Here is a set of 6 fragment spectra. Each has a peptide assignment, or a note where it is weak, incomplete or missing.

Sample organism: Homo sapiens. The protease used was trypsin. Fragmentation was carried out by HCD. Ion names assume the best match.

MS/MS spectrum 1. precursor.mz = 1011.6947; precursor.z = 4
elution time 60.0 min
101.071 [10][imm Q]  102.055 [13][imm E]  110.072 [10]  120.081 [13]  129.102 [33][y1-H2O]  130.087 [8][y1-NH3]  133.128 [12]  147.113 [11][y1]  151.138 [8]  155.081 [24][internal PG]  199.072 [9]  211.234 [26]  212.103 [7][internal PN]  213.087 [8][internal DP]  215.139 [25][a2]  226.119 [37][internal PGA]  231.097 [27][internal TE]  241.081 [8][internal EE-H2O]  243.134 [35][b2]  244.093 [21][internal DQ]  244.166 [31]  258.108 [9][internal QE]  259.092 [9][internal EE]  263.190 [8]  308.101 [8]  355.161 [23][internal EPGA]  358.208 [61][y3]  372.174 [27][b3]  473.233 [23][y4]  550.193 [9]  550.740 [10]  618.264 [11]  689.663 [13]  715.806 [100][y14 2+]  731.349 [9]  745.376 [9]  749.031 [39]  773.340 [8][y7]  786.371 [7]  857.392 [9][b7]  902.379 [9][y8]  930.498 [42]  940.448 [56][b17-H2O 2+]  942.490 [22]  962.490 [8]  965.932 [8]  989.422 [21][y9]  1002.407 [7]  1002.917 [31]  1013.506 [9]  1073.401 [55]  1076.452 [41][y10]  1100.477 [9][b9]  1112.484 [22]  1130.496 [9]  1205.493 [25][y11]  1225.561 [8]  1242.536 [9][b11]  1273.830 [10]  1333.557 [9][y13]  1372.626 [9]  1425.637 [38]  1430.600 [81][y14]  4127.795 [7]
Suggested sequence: IEELDQENEAALEN[Deamidated]GIKNEENTEPGAESSENADDPNK
Chance of being right: 0.65
Other possibilities: IEELDQENEAALENGIKNEEN[Deamidated]TEPGAESSENADDPNK, 0.15; IEELDQENEAALENGIKN[Deamidated]EENTEPGAESSENADDPNK, 0.10

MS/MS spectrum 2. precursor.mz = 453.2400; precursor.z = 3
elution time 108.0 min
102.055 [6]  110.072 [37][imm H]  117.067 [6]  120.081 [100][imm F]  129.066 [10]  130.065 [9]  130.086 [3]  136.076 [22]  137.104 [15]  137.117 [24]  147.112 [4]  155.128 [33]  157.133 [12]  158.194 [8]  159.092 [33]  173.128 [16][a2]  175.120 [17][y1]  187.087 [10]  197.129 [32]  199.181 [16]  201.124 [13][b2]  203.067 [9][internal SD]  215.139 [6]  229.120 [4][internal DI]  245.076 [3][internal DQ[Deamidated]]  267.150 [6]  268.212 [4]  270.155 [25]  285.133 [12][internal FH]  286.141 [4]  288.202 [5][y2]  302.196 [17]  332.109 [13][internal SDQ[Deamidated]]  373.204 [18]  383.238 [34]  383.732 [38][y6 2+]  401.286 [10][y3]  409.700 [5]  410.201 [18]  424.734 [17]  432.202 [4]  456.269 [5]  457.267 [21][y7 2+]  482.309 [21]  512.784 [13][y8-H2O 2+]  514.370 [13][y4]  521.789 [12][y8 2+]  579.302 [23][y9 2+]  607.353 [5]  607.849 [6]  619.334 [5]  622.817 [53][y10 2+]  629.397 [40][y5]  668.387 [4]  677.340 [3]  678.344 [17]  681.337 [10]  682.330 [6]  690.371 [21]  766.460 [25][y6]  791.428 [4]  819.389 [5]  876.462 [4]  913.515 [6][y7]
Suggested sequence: LSDQ[Deamidated]FHDILIR
Chance of being right: 0.90

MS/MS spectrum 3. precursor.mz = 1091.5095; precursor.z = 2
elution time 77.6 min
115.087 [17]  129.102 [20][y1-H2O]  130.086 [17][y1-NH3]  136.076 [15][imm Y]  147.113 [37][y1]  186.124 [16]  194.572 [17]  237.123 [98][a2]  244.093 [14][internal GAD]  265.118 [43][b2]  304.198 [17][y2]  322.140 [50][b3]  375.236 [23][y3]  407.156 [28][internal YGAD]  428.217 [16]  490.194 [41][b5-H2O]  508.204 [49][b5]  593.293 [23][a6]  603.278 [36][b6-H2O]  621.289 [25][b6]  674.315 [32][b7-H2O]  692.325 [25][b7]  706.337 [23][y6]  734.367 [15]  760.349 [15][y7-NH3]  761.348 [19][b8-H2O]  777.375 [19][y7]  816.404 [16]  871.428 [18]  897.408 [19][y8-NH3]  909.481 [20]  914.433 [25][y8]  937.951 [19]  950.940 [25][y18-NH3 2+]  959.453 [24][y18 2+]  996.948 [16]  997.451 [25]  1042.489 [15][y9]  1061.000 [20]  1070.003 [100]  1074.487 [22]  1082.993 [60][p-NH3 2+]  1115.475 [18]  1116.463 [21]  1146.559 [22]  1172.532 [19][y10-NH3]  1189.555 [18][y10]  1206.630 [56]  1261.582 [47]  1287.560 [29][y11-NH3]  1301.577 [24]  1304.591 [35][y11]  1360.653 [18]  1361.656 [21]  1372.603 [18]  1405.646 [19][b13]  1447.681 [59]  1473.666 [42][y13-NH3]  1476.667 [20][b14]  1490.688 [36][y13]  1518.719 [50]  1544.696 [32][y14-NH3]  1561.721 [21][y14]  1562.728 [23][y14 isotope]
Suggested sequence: TYGADLASVDFQHASEDAR[Deamidated]K
Chance of being right: 0.99

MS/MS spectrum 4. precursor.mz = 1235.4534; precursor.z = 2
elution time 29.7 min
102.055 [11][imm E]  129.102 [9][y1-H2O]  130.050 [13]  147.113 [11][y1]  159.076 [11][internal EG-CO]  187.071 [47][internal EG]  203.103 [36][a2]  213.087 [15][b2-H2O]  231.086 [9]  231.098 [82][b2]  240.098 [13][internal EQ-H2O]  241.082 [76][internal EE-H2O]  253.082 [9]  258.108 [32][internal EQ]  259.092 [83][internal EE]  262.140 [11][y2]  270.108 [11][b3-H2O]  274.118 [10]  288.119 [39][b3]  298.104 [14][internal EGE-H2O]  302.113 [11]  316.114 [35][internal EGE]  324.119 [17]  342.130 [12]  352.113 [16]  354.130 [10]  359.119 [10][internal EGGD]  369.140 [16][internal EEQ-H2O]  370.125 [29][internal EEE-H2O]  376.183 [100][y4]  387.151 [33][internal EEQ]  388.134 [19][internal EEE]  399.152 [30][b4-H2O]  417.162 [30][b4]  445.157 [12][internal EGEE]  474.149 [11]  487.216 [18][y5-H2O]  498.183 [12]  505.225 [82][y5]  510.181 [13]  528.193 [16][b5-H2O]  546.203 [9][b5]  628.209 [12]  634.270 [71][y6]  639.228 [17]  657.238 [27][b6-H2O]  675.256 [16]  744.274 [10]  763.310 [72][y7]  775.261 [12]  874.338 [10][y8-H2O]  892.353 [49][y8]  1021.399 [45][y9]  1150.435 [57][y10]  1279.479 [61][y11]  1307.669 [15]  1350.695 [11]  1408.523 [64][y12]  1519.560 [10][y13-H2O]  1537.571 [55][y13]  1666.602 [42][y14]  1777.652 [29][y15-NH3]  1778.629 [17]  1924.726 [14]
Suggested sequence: TEGEEEQEEEEEEEEEEGGDK picked at isotope +1
Chance of being right: 0.80
Other possibilities: TEGEEEQ[Deamidated]EEEEEEEEEEGGDK, 0.05

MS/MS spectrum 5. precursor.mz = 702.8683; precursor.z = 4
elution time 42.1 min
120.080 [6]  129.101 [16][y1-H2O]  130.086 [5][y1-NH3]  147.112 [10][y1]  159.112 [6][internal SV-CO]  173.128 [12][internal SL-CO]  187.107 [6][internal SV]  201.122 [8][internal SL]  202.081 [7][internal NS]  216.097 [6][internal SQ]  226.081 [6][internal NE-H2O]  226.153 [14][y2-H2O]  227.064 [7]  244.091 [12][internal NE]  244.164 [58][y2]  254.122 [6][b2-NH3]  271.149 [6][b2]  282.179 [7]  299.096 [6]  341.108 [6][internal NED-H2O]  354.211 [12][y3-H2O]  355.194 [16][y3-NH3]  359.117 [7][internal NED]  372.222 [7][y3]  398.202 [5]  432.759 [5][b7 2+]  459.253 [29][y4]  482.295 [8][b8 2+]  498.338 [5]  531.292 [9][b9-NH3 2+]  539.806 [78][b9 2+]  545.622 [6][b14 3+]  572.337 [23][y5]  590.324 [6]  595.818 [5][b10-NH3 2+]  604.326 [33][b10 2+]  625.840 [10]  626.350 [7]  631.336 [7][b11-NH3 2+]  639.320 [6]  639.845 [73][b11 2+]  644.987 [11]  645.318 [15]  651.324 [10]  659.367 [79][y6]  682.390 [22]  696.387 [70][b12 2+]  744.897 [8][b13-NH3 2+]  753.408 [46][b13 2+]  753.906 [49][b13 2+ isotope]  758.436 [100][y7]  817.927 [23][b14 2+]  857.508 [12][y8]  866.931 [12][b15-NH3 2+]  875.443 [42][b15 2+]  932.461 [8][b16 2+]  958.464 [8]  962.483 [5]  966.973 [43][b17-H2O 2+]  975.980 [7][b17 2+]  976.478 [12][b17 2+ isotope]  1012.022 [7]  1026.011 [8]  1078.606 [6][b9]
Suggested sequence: NRPNRLIVDEAINEDNSVVSLSQPK picked at isotope +1
Chance of being right: 0.90

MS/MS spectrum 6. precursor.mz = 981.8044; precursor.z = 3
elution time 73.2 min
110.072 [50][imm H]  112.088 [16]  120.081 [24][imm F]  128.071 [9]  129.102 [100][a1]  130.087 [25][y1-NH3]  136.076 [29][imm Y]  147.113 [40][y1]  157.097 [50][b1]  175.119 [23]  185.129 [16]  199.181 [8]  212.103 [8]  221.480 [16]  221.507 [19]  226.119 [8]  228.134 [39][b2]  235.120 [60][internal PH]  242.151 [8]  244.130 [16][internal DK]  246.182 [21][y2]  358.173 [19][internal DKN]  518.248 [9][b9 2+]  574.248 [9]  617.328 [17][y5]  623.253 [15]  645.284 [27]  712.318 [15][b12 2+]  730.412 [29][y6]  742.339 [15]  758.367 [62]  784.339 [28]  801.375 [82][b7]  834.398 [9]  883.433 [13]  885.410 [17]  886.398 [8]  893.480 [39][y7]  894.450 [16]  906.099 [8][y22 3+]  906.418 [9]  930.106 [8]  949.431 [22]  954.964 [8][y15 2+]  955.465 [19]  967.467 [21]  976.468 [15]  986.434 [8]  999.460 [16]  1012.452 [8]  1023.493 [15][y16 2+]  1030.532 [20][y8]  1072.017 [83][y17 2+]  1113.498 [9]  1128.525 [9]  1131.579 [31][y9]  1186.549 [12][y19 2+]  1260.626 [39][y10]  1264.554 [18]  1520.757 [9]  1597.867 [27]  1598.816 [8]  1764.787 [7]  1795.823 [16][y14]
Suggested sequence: [Carbamyl]-LATDKNDPHLC[Carbamidomethyl]DFIETHYLNEQVK
Chance of being right: 0.99